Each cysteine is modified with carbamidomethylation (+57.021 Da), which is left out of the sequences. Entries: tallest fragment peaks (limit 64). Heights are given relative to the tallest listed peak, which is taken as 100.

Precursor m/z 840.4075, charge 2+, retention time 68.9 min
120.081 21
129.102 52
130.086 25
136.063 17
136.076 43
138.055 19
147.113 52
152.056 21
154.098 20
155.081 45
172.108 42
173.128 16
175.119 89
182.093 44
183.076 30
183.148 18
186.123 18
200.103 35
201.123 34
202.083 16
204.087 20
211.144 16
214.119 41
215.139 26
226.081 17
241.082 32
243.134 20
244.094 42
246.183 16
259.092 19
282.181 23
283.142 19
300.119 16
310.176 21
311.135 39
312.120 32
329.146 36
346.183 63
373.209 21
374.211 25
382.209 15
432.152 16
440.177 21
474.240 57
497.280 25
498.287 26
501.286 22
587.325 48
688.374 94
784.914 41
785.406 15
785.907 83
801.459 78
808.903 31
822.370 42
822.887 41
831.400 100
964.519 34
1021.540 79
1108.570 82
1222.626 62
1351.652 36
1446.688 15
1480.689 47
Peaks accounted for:
y1 +R: 175.119
y3 +GN: 346.183
y4 +Q: 474.240
y5 +L: 587.325
y6 +T: 688.374
y7 +L: 801.459
y8 +Y: 964.519
y9 +G: 1021.540
y10 +S: 1108.570
y11 +N: 1222.626
y12 +E: 1351.652
y13 +E: 1480.689
b2 +QA: 200.103
b3 +E: 329.146
b2-H2O: 182.093
b2-NH3: 183.076
b3-H2O: 311.135
b3-NH3: 312.120
b4-H2O: 440.177
a2: 172.108
p-H2O++: 831.400
internal NS: 202.083
internal LT: 215.139
internal EN-H2O: 226.081
internal EE-H2O: 241.082
internal EN: 244.094
internal EE: 259.092
imm(Y): 136.076
Likeliest peptide: QAEENSGYLTLQGNR
Probability: 0.99
Modifications: none; Formula: C69H110N22O27; Calculated monoisotopic mass: 1678.7911 Da; Matched intensity: 58%; Protein match: Dual specificity mitogen-activated protein kinase kinase mek-1 (mek-1, Q21307); Residues whose order the peaks leave open: Q1-A2, G13-N14

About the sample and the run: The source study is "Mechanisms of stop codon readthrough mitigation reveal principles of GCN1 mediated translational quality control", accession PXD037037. Species in the dataset: Caenorhabditis elegans and Homo sapiens. Protease for the digest: trypsin. These are HCD spectra acquired on Q Exactive HF.